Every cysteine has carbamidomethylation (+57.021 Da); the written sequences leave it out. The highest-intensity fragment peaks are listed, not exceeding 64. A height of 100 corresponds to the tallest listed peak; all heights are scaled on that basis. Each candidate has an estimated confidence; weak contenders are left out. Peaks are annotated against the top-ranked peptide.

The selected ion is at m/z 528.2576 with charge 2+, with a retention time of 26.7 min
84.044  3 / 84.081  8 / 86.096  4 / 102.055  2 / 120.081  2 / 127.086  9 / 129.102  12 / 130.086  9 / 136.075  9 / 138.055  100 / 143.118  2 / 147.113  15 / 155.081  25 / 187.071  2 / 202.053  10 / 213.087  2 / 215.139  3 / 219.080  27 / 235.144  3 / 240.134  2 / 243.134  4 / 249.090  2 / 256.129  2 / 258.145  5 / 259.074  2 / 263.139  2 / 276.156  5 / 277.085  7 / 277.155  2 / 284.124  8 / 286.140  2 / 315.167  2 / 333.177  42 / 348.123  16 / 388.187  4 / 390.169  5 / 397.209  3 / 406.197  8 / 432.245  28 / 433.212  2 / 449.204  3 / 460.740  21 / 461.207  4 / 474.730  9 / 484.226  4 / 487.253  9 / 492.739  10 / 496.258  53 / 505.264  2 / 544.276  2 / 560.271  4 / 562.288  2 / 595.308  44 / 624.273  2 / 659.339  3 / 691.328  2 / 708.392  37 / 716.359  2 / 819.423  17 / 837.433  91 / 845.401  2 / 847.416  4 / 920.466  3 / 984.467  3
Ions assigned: y1 at 147.11, y2 at 276.16, y3 at 333.18, y4 at 432.25, y5 at 595.31, y6 at 708.39, y7 at 837.43, y8 at 984.47, y8 2+ at 492.74, b2 at 219.08, b3 at 348.12, b4 at 461.21, b5 at 624.27, y1-H2O at 129.10, y1-NH3 at 130.09, y2-H2O at 258.15, y3-H2O at 315.17, y7-H2O at 819.42, y8-CH4SO 2+ at 460.74, y8-NH3 2+ at 484.23, b2-CH4SO at 155.08, b3-CH4SO at 284.12, b4-CH4SO at 397.21, b5-CH4SO at 560.27, b6-CH4SO at 659.34, b7-CH4SO at 716.36, b8-CH4SO at 845.40, a4 at 433.21, p-CH4SO 2+ at 496.26, int(GE) at 187.07, int(EL-CO) at 215.14, int(YV-CO) at 235.14, int(EL) at 243.13, int(M[+15.9949]E-CO) at 249.09, int(M[+15.9949]E-H2O) at 259.07, int(YV) at 263.14, int(M[+15.9949]E) at 277.09, int(LY) at 277.16, int(VGE) at 286.14, int(ELY-H2O) at 388.19, int(M[+15.9949]EL) at 390.17, int(ELY) at 406.20, int(YVGE) at 449.20, int(ELYV) at 505.26, immonium E-H2O at 84.04, immonium K-NH3 at 84.08, immonium L/I at 86.10, immonium E at 102.06, immonium Y at 136.08
Rank 1: AM[+15.9949]ELYVGEK
How sure: 0.99
Mods: oxidation on M2; Formula: C46H74N10O16S; Theoretical neutral mass: 1054.5005 Da; Bond coverage: 8 of 8; Organism: Pisum sativum; Neutral mass: 1054.501 Da

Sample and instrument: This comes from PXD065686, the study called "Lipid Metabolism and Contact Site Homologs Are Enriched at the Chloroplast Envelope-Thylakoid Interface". The origin of the sample is Lathyrus oleraceus. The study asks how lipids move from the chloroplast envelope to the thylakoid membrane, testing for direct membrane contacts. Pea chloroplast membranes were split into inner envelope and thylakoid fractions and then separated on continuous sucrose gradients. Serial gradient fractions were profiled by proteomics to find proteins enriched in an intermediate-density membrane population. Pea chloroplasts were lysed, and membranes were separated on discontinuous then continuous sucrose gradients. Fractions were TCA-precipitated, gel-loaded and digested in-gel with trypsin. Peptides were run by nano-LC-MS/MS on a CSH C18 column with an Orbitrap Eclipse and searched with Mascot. Experimental condition: material: chloroplast membrane fraction; extract: sucrose gradient membrane fraction, in-gel tryptic digest. Digestion protease: trypsin. MS/MS acquired on Orbitrap Eclipse.